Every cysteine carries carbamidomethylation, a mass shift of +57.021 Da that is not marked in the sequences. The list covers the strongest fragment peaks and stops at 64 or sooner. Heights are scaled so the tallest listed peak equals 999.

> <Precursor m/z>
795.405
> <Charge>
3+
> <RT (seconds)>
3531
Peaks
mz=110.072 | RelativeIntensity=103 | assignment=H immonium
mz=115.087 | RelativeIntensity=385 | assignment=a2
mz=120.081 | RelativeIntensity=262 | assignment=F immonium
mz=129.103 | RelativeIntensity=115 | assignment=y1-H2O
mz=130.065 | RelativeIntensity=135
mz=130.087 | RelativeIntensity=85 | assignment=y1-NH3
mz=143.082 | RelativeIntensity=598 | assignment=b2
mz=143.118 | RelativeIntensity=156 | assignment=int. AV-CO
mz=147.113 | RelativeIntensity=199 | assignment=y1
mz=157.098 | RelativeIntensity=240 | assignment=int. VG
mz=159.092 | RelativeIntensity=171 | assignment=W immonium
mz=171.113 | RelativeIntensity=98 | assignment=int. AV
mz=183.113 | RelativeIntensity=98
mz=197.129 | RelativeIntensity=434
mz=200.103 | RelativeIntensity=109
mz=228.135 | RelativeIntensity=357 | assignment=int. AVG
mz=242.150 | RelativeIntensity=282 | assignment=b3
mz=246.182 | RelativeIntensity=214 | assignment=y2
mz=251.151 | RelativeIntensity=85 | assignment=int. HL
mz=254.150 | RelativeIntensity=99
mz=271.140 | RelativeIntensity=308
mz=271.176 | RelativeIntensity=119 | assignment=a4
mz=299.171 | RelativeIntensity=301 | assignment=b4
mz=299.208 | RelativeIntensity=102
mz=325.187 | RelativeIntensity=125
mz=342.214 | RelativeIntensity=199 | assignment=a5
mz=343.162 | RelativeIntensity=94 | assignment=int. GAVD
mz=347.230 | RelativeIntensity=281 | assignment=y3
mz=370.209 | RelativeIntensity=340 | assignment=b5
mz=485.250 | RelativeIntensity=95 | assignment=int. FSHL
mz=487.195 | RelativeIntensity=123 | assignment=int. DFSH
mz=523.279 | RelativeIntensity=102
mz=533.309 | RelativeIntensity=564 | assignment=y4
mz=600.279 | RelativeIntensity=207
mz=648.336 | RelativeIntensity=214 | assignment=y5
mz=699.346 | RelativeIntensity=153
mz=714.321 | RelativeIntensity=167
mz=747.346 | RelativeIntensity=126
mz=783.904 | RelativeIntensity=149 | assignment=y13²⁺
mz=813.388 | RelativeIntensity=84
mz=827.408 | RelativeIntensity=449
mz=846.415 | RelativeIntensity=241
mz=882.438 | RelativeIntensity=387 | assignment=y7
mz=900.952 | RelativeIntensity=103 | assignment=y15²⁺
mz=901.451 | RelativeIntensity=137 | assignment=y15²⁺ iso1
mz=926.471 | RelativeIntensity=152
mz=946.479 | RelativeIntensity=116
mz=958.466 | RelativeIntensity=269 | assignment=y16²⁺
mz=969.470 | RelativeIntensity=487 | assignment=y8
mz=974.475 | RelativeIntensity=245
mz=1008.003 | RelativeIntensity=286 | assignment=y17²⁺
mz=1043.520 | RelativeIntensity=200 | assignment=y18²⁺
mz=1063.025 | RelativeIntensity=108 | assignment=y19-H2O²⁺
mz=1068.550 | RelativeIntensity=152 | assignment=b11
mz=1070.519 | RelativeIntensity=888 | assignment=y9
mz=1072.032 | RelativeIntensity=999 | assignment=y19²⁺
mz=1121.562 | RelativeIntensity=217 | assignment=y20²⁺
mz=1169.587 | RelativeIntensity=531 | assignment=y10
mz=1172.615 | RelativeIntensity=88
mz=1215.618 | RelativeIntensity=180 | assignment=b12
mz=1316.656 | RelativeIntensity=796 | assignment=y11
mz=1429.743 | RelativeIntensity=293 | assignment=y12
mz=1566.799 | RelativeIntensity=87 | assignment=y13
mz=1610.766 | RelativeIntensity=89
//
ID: AAVGAVDFSHLFVTSSFDWTVK (confidence 99%)
Modified residues: none
Calculated mass: 2383.1848 Da
Bonds covered: 18 of 21
Protein match: Cytoplasmic dynein 1 intermediate chain 2 (DYNC1I2, Q13409)
Residues: 486-507
Residues whose order the peaks leave open: F8-S9, S16-F17

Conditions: The biological material was derived from Homo sapiens. Fragmentation was carried out by HCD.